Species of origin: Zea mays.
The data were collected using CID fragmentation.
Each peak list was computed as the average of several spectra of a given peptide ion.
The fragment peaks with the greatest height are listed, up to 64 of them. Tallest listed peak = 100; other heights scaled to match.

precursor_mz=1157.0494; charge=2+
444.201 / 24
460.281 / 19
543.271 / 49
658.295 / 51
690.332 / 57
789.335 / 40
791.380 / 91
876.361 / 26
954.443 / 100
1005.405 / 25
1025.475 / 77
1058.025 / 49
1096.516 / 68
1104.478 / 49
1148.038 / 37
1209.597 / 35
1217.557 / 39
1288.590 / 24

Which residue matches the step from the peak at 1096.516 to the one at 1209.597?
Subtraction gives 113.081, which matches the residue mass of leucine or isoleucine (L/I) (113.084).

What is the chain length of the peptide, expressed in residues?
The peptide is 22 residues long.

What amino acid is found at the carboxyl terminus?
Residue: arginine (R).

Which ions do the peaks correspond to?
- y4, 460.281
- y6 +N(deam)D, 690.332
- y7 +T, 791.380
- y8 +Y, 954.443
- y9 +A, 1025.475
- y10 +A, 1096.516
- y11 +L, 1209.597
- b5, 444.201
- b6 +V, 543.271
- b7 +D, 658.295
- b8 +M, 789.335
- b9 +S, 876.361
- b10 +E, 1005.405
- b11 +V, 1104.478
- b12 +L, 1217.557
- b13 +A, 1288.590
- precursor-H2O++, 1148.038

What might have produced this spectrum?
1. SPSTAVDMSEVLAAYTN(deam)DVVSR	firm

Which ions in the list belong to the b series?
b5, b6, b7, b8, b9, b10, b11, b12 and b13.

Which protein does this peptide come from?
Cytochrome P450 71C3 (CYP71C3, P93703), residues 193 to 214.

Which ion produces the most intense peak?
m/z 954.443 = y8; the last 8 residues (YTNDVVSR), charge 1+.

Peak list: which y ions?
y4, y6, y7, y8, y9, y10 and y11.